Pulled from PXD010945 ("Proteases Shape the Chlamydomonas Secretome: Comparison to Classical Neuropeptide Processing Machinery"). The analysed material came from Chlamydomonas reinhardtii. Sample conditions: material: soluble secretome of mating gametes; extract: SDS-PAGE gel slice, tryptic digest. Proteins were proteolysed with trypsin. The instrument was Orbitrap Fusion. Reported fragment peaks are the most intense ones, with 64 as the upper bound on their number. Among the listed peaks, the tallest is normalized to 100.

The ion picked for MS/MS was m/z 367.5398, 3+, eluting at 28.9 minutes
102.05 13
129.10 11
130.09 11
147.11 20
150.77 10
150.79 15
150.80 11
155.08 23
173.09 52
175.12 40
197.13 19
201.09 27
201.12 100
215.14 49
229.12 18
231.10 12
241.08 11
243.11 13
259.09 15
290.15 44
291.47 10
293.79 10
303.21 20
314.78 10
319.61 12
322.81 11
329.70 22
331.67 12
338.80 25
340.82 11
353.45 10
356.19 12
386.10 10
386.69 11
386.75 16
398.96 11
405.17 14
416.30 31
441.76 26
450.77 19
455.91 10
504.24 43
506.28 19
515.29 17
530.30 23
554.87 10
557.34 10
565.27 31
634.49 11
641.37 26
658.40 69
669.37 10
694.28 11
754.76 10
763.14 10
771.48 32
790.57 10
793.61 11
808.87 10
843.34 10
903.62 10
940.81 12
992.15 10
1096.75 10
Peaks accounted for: y1 147.11, y2 303.21, y3 416.30, y5 658.40, y5²⁺ 329.70, y6 771.48, y7²⁺ 450.77, y8²⁺ 515.29, b2 201.09, y1-H2O 129.10, y1-NH3 130.09, y5-NH3 641.37, y7-H2O²⁺ 441.76, y8-H2O²⁺ 506.28, a2 173.09, internal-INQ 356.19, immonium E 102.05
Candidate peptides:
- AEEINQLRK (99%)
Mods: none | Precursor error: -0.9 ppm | Protein: Alpha-1,4 glucan phosphorylase (PHOA, Q2VA40)